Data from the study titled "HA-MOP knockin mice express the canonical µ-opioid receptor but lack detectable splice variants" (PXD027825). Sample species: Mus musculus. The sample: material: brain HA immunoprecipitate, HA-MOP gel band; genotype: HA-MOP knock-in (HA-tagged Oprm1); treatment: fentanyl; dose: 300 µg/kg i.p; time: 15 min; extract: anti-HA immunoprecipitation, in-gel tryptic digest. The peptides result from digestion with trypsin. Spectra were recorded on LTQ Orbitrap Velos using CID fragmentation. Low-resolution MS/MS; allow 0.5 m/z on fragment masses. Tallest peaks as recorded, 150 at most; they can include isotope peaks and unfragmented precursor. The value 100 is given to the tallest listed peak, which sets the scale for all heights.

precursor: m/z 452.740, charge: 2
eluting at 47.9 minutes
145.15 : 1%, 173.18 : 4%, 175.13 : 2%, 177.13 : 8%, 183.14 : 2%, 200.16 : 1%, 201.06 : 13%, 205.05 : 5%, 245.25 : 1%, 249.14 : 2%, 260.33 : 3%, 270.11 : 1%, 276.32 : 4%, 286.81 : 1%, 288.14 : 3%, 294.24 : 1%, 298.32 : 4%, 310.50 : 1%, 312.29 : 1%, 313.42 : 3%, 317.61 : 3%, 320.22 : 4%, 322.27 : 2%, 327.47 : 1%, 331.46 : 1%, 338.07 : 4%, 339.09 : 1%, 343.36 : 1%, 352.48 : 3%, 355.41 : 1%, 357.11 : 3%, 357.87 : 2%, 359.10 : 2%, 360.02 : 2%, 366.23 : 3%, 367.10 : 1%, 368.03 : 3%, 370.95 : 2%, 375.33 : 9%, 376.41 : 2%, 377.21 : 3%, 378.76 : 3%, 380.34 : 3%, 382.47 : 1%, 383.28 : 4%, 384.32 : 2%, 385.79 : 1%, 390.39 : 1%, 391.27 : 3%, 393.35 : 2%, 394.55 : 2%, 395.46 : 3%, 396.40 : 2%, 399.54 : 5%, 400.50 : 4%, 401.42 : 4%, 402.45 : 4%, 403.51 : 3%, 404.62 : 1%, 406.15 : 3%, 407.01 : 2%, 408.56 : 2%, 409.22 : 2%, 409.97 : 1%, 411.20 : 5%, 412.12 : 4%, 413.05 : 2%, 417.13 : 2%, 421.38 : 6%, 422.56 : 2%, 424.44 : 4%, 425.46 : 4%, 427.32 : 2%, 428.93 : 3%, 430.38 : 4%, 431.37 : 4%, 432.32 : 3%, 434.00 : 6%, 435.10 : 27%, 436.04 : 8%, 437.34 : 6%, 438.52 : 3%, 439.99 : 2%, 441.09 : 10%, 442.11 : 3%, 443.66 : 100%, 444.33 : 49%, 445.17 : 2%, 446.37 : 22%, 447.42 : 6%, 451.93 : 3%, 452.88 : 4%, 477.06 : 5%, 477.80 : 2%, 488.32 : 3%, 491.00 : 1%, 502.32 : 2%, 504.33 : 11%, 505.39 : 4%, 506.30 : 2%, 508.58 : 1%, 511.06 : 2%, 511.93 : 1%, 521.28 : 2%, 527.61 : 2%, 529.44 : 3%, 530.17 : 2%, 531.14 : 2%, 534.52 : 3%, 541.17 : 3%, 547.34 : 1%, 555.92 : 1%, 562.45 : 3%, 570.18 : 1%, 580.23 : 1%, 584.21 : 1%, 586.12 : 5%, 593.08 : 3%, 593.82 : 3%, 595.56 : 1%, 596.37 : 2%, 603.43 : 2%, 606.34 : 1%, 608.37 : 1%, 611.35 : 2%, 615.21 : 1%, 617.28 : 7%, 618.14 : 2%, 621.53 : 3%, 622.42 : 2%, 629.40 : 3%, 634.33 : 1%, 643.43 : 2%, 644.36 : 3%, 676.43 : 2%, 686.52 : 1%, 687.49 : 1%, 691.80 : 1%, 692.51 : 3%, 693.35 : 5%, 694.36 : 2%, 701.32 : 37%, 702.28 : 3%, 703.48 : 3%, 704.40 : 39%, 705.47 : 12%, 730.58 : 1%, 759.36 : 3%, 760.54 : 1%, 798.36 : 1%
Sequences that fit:
#1 AESLQ[Deamidated]VTR [firm, 99%]
PTMs: deamidation on Q5
Molecular formula: C37H65N11O15
Bond coverage: 6 of 7
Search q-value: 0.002
Protein: Vesicle-fusing ATPase (Nsf, P46460)
Protein positions: 470-477
Taxon: Mus musculus
Measured neutral mass: 903.465 Da
Peak labels: [(175.13, "y1+"), (276.32, "y2+"), (375.33, "y3+"), (504.33, "y4+"), (704.40, "y6+"), (201.06, "b2+"), (288.14, "b3+"), (629.40, "b6+"), (383.28, "b4-H2O+"), (173.18, "a2+"), (443.66, "parent-H2O++"), (376.41, "y3+ 13C"), (384.32, "b4-H2O+ 13C"), (505.39, "y4+ 13C"), (705.47, "y6+ 13C")]